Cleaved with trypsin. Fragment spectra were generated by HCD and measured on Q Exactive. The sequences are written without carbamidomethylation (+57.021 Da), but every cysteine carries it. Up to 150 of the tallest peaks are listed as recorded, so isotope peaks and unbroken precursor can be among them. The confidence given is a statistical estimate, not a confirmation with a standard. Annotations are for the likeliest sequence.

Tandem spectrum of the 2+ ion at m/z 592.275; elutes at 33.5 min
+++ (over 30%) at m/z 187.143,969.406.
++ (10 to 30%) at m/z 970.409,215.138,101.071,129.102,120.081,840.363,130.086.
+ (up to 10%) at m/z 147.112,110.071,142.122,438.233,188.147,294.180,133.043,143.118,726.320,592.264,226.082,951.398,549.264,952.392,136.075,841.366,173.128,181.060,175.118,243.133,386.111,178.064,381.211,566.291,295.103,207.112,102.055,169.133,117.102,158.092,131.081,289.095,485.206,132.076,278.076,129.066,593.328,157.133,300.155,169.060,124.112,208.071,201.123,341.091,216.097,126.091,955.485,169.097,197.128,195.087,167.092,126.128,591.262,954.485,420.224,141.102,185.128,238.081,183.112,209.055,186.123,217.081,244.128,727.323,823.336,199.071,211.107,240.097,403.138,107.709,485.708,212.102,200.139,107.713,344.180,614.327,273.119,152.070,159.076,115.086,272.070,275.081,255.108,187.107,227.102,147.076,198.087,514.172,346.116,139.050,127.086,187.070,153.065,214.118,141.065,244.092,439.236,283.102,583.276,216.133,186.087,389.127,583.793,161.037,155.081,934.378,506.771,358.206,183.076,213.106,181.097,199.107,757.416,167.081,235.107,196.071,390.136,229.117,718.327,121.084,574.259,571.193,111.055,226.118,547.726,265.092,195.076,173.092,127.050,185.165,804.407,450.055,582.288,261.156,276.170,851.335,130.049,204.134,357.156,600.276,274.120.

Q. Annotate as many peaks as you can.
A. 147.112 y1, 294.180 y2, 381.211 y3, 438.233 y4, 566.291 y5, 726.320 y6, 840.363 y7, 969.406 y8, 485.206 y8²⁺, 215.138 b2, 344.180 b3, 129.102 y1-H2O, 130.086 y1-NH3, 276.170 y2-H2O, 420.224 y4-H2O, 549.264 y5-NH3, 823.336 y7-NH3, 951.398 y8-H2O, 197.128 b2-H2O, 187.143 a2, 158.092 internal-QG-CO, 186.087 internal-QG, 207.112 internal-SF-CO, 216.097 internal-EN-CO, 226.082 internal-EN-H2O, 235.107 internal-SF, 243.133 internal-IE, 244.092 internal-EN, 255.108 internal-QGS-H2O, 273.119 internal-QGS, 275.081 internal-NC, 289.095 internal-CQ, 346.116 internal-CQG, 403.138 internal-NCQ, 101.071 imm. Q, 102.055 imm. E, 120.081 imm. F, 133.043 imm. C(cam), 121.084 imm. F isotope, 188.147 a2 isotope, 439.236 y4 isotope, 485.708 y8²⁺ isotope, 727.323 y6 isotope, 841.366 y7 isotope, 970.409 y8 isotope

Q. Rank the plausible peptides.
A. TIENCQGSFK
Match probability: 99%
Alternatives: n/a

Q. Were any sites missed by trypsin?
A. None.